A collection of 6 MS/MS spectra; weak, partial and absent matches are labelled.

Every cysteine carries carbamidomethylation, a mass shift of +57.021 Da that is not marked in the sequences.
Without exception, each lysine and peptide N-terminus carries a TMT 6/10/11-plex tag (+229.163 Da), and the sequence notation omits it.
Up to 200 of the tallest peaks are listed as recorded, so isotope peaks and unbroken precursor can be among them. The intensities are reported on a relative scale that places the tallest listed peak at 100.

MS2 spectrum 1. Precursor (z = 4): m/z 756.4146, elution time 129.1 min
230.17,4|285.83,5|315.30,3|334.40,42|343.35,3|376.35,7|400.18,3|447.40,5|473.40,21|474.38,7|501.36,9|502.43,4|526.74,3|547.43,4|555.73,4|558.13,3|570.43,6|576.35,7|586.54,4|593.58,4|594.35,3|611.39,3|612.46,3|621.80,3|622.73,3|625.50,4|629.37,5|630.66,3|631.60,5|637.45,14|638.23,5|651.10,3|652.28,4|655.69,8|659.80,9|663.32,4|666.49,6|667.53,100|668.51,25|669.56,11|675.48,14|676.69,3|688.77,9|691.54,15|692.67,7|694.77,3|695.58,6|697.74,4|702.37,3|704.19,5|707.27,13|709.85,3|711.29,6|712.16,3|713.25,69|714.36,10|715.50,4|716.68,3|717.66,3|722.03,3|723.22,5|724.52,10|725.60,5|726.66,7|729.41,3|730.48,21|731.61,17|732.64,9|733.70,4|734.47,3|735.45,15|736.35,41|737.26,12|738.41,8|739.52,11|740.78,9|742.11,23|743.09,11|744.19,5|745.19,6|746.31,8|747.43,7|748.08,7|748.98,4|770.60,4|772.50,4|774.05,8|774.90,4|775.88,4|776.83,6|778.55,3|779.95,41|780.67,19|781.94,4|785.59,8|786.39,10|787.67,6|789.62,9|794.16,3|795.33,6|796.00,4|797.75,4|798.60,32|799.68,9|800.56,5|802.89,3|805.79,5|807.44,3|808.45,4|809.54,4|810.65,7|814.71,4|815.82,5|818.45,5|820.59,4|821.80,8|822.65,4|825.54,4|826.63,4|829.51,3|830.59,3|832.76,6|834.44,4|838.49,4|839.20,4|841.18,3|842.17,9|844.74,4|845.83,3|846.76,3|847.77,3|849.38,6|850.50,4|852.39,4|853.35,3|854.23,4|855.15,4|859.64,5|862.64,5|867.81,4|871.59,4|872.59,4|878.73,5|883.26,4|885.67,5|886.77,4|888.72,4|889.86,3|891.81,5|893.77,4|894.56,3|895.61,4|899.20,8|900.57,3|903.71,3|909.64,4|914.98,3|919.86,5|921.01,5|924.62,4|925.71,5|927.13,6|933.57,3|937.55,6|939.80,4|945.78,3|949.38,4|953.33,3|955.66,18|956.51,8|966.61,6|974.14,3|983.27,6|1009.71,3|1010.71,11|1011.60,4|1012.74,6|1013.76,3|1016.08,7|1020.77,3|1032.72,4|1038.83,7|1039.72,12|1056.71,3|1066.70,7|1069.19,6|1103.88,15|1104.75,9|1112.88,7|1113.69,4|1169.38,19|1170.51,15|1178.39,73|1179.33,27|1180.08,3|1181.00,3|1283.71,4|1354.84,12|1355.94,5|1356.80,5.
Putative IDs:
1. LVACAQSGHEVTLSNLNLSMPPPK isolated at M+1 - very high, 98%
Assignments: 376.35 y1, 473.40 y2, 570.43 y3, 667.53 y4, 334.40 y4²⁺, 798.60 y5, 885.67 y6, 688.77 y17³⁺, 343.35 b1, 872.59 b6, 691.54 b11²⁺, 742.11 b12²⁺, 842.17 b14²⁺, 899.20 b15²⁺, 955.66 b16²⁺, 1178.39 b20²⁺, 789.62 b13-H2O²⁺, 1103.88 b19-H2O²⁺, 1169.38 b20-H2O²⁺, 474.38 y2 iso1, 668.51 y4 iso1, 799.68 y5 iso1

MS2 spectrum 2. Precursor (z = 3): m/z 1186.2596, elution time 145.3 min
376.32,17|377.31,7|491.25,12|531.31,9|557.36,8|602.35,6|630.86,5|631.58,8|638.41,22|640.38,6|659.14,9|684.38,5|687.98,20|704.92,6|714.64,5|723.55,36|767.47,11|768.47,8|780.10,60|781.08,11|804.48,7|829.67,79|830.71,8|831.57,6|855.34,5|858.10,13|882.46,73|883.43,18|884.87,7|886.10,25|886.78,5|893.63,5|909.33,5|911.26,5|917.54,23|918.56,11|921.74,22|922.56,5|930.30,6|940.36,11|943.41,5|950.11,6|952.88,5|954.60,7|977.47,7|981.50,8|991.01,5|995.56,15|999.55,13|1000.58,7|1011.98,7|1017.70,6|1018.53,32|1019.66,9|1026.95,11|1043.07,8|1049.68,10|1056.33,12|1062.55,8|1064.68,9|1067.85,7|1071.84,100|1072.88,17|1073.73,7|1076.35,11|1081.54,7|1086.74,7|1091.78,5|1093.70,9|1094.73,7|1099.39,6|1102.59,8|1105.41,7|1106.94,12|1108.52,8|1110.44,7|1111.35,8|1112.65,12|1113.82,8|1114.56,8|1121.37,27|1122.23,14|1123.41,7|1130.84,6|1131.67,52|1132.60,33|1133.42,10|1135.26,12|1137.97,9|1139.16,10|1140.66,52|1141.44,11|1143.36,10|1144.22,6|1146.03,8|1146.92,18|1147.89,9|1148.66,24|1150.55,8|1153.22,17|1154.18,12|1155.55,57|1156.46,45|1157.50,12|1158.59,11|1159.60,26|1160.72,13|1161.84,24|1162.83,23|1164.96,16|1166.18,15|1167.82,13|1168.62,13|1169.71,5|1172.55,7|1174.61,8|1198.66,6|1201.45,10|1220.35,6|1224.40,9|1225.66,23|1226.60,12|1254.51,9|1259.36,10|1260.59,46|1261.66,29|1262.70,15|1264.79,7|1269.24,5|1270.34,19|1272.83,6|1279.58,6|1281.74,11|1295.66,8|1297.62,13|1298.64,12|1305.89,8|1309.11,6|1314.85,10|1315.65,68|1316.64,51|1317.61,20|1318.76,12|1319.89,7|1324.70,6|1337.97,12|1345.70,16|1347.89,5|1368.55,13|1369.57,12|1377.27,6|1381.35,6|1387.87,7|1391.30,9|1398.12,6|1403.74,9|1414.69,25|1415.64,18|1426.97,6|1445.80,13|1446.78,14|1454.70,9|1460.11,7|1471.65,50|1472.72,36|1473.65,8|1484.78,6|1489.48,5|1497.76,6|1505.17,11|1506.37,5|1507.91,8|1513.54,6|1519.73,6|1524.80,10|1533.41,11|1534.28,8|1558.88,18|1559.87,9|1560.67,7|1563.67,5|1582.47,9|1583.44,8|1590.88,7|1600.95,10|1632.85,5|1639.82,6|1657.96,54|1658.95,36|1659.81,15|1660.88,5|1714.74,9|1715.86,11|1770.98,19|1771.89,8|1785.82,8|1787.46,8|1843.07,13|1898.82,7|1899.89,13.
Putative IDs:
1. DSVSGELTLEGGALVLADQGVCCIDEFDK isolated at M+1 - very high, 99%
Assignments: 376.32 y1, 491.25 y2, 638.41 y3, 767.47 y4, 882.46 y5, 995.56 y6, 1155.55 y7, 1315.65 y8, 1414.69 y9, 1471.65 y10, 1714.74 y12, 858.10 y12²⁺, 1785.82 y13, 1898.82 y14, 950.11 y14²⁺, 999.55 y15²⁺, 1056.33 y16²⁺, 1148.66 y19²⁺, 531.31 b3, 804.48 b6, 917.54 b7, 1018.53 b8, 1131.67 b9, 1260.59 b10, 1445.80 b13, 723.55 b13²⁺, 1558.88 b14, 780.10 b14²⁺, 1657.96 b15, 829.67 b15²⁺, 1770.98 b16, 886.10 b16²⁺, 921.74 b17²⁺, 1043.07 b19²⁺, 1071.84 b20²⁺, 1121.37 b21²⁺, 1337.97 b24²⁺, 1533.41 b27²⁺, 1590.88 b28²⁺, 1297.62 y8-H2O, 1454.70 y10-NH3, 883.43 y5 iso1, 918.56 b7 iso1, 1019.66 b8 iso1, 1132.60 b9 iso1, 1156.46 y7 iso1, 1261.66 b10 iso1, 1298.64 y8-H2O iso1, 1316.64 y8 iso1, 1415.64 y9 iso1, 1446.78 b13 iso1, 1472.72 y10 iso1, 1559.87 b14 iso1, 1658.95 b15 iso1, 1715.86 y12 iso1, 1771.89 b16 iso1

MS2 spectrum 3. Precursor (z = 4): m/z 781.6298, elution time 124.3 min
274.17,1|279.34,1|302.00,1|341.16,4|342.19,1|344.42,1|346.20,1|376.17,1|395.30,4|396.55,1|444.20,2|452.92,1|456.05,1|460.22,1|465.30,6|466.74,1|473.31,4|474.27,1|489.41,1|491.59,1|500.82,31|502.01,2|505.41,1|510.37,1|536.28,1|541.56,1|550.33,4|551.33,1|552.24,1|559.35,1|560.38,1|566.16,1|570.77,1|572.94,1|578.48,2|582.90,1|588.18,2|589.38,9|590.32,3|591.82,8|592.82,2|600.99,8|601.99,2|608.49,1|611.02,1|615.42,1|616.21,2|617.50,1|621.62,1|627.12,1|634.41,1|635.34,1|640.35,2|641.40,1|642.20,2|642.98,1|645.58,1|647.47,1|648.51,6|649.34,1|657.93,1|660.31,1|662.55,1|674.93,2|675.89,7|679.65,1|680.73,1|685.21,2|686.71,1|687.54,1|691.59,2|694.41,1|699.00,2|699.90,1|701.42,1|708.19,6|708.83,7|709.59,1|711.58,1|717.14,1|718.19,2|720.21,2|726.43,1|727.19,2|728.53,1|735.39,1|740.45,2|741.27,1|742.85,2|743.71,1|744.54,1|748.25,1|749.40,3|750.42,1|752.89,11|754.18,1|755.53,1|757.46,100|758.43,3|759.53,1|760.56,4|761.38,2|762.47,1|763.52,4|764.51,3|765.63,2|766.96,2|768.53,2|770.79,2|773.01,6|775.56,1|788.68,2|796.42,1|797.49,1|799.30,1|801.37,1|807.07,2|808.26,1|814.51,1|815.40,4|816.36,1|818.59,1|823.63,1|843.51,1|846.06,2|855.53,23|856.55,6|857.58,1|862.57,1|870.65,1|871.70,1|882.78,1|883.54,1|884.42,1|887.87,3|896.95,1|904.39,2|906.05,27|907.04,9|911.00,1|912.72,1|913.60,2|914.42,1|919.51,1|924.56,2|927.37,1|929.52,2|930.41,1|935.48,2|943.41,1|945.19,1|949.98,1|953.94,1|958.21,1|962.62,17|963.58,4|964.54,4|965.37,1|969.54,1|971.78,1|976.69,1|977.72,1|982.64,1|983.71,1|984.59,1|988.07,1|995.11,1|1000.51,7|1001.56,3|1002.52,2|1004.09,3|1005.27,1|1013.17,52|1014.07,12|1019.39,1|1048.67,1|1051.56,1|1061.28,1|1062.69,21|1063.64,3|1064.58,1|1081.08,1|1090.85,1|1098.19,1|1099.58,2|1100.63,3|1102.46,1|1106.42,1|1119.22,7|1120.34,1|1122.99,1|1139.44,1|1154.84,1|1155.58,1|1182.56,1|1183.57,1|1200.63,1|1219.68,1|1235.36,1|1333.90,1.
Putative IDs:
1. MVEPENAVTITPLRPEDDYS[Phospho]PRER - moderate, 80%
2. another sequence or form - very low, 20%
Assignments: 855.53 y13²⁺, 906.05 y14²⁺, 962.62 y15²⁺, 1013.17 y16²⁺, 1062.69 y17²⁺, 589.38 b3, 815.40 b5, 929.52 b6, 1000.51 b7, 500.82 b7²⁺, 1099.58 b8, 600.99 b9²⁺, 1119.22 b18²⁺, 395.30 y6-H3PO4²⁺, 913.60 y15-H3PO4²⁺, 757.46 p-H3PO4⁴⁺, 590.32 b3 iso1, 816.36 b5 iso1, 930.41 b6 iso1, 1001.56 b7 iso1

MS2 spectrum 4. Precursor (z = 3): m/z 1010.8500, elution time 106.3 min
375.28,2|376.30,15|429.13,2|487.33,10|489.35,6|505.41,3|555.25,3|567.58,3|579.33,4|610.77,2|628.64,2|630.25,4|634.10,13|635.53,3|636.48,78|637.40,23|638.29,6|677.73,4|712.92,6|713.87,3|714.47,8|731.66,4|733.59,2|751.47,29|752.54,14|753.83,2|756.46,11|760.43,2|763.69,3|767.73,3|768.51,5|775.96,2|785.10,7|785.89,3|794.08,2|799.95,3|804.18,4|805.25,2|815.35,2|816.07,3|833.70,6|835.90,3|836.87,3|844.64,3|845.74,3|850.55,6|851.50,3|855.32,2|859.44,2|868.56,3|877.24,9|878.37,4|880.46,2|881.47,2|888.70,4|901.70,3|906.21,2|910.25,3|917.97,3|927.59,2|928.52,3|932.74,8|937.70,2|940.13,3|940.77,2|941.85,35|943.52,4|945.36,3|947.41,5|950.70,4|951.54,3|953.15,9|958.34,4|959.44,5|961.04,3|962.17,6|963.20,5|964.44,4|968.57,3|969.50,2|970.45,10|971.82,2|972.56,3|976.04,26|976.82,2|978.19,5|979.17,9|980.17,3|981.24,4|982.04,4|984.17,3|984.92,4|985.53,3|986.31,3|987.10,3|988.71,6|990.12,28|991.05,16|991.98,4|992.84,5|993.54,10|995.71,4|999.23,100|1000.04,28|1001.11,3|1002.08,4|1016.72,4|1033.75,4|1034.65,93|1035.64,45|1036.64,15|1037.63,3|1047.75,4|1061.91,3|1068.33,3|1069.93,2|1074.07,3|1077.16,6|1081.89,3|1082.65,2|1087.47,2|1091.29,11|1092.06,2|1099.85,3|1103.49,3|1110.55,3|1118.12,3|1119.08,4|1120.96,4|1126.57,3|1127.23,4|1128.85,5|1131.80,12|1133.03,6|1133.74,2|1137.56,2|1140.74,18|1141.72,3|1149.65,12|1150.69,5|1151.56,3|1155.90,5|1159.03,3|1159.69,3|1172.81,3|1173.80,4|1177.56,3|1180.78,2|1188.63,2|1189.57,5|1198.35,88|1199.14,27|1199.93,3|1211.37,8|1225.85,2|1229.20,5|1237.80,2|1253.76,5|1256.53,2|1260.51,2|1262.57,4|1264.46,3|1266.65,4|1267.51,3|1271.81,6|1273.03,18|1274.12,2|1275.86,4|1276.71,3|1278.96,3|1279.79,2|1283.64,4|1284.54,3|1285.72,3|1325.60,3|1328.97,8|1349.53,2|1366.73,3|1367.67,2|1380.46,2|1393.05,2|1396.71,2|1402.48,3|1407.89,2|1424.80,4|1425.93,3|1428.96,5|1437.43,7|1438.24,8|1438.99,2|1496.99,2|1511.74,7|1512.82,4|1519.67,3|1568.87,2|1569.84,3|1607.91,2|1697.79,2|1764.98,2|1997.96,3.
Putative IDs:
1. AGEARPGPTAESASGPSEDPSVN[Deamidated]FLK - very high, 99%
Assignments: 376.30 y1, 489.35 y2, 636.48 y3, 751.47 y4, 1034.65 y7, 1149.65 y8, 1764.98 y15, 1273.03 y23²⁺, 487.33 b3, 714.47 b5, 1137.56 b10, 1266.65 b11, 634.10 b11²⁺, 1424.80 b13, 1511.74 b14, 756.46 b14²⁺, 1568.87 b15, 877.24 b17²⁺, 941.85 b18²⁺, 999.23 b19²⁺, 1091.29 b21²⁺, 1140.74 b22²⁺, 1198.35 b23²⁺, 990.12 b19-H2O²⁺, 1131.80 b22-H2O²⁺, 637.40 y3 iso1, 752.54 y4 iso1, 1035.64 y7 iso1, 1150.69 y8 iso1, 1267.51 b11 iso1, 1425.93 b13 iso1, 1512.82 b14 iso1, 1569.84 b15 iso1

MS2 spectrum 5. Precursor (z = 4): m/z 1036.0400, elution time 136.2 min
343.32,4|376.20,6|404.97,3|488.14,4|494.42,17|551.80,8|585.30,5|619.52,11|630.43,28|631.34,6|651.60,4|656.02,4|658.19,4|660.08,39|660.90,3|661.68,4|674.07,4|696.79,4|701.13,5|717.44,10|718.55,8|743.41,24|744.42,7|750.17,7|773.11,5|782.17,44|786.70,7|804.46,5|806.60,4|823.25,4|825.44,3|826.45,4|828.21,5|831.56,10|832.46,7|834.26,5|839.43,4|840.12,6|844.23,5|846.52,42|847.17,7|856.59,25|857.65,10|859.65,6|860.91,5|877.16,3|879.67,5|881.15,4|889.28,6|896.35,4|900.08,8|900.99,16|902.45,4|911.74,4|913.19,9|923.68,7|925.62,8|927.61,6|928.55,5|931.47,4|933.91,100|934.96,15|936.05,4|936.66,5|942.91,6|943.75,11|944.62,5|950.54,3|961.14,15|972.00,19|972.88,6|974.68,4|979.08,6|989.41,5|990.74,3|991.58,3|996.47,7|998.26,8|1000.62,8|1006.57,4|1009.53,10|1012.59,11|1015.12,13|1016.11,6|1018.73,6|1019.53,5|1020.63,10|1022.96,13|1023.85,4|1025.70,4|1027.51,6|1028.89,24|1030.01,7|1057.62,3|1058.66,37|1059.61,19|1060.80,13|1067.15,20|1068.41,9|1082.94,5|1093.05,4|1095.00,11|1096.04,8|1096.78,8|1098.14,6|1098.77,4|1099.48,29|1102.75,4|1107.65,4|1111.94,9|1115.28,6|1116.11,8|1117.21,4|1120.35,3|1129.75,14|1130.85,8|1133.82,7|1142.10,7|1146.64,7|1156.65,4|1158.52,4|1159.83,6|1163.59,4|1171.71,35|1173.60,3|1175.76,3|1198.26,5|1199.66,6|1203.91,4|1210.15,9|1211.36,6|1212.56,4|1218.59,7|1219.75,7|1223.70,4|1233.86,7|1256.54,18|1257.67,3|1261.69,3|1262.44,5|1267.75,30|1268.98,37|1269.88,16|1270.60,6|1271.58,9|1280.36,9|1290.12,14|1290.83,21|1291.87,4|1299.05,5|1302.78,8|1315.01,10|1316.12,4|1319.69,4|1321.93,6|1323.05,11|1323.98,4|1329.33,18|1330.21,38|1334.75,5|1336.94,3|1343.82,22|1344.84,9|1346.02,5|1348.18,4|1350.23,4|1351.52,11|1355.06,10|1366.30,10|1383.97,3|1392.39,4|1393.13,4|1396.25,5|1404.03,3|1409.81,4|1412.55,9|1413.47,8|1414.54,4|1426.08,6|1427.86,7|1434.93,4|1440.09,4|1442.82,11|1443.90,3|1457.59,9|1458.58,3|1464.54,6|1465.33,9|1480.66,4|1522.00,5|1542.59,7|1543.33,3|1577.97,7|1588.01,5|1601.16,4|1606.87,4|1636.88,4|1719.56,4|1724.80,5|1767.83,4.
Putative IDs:
1. ITADLLSN[Deamidated]GIDVYPQKEFDEDSEDRLVNEK - high, 95%
Assignments: 619.52 y3, 831.56 y5, 494.42 y6²⁺, 1102.75 y7, 660.08 y9²⁺, 717.44 y10²⁺, 782.17 y11²⁺, 913.19 y13²⁺, 1268.98 y17²⁺, 846.52 y17³⁺, 933.91 y19³⁺, 1457.59 y20²⁺, 972.00 y20³⁺, 1028.89 y22³⁺, 1067.15 y23³⁺, 1171.71 y26³⁺, 343.32 b1, 630.43 b4, 743.41 b5, 856.59 b6, 943.75 b7, 1058.66 b8, 1343.82 b11, 1442.82 b12, 1095.00 b16²⁺, 1290.12 b19²⁺, 1355.06 b20²⁺, 1412.55 b21²⁺, 925.62 b7-H2O, 631.34 b4 iso1, 744.42 b5 iso1, 857.65 b6 iso1, 944.62 b7 iso1, 1059.61 b8 iso1, 1344.84 b11 iso1, 1443.90 b12 iso1

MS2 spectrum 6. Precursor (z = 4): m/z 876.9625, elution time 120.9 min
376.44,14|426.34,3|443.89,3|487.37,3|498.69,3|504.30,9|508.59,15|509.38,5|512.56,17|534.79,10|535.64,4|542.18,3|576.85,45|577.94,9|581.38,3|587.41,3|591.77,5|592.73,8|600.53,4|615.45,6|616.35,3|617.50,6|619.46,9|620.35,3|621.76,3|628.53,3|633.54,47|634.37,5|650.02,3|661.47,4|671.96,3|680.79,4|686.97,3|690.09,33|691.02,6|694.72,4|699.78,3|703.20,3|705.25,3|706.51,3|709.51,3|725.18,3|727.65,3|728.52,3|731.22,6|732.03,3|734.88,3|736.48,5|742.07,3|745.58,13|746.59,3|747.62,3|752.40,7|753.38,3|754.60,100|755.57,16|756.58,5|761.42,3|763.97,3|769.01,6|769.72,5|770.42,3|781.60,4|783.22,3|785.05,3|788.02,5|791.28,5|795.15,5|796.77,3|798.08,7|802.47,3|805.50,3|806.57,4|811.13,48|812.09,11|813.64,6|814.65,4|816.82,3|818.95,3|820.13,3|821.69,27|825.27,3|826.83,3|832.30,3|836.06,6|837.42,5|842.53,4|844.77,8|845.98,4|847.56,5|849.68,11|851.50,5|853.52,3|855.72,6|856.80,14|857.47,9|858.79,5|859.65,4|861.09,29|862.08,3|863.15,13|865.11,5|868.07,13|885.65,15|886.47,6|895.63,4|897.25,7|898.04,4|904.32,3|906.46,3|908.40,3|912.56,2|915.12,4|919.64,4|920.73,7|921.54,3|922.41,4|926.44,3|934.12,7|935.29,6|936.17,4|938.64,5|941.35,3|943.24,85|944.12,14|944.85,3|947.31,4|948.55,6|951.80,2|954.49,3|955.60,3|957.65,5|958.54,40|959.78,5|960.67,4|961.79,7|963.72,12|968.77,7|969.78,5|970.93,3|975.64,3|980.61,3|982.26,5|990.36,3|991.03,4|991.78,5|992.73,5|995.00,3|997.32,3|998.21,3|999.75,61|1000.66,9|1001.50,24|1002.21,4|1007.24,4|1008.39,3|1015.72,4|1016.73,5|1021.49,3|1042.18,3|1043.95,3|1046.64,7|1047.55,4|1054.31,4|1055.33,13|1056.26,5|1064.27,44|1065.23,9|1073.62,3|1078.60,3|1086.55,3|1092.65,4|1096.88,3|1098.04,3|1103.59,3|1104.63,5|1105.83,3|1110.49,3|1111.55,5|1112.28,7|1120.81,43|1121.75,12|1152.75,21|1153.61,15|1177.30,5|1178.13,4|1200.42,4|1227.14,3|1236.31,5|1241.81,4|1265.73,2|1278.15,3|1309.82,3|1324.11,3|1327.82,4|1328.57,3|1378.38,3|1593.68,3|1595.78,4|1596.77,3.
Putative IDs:
1. QGSLHVGDEILEIN[Deamidated]GTNVTNHSVDQLQK - high, 85%
2. QGSLHVGDEILEINGTN[Deamidated]VTNHSVDQLQK - very low, 5%
Assignments under the best match: 376.44 y1, 504.30 y2, 617.50 y3, 745.58 y4, 1046.64 y7, 592.73 y8²⁺, 943.24 y15²⁺, 999.75 y16²⁺, 1064.27 y17²⁺, 1120.81 y18²⁺, 615.45 b4, 512.56 b8²⁺, 1152.75 b9, 576.85 b9²⁺, 633.54 b10²⁺, 690.09 b11²⁺, 754.60 b12²⁺, 811.13 b13²⁺, 849.68 b22³⁺, 963.72 b25³⁺, 1001.50 b26³⁺, 1055.33 y17-H2O²⁺, 885.65 y14²⁺ or y22³⁺, 746.59 y4 iso1, 1047.55 y7 iso1, 1153.61 b9 iso1

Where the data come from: The sample analysed here came from Homo sapiens. The peptides result from digestion with trypsin. Fragmentation was carried out by CID, with Orbitrap Fusion as the instrument. MS2 resolution: low (0.5 m/z tolerance).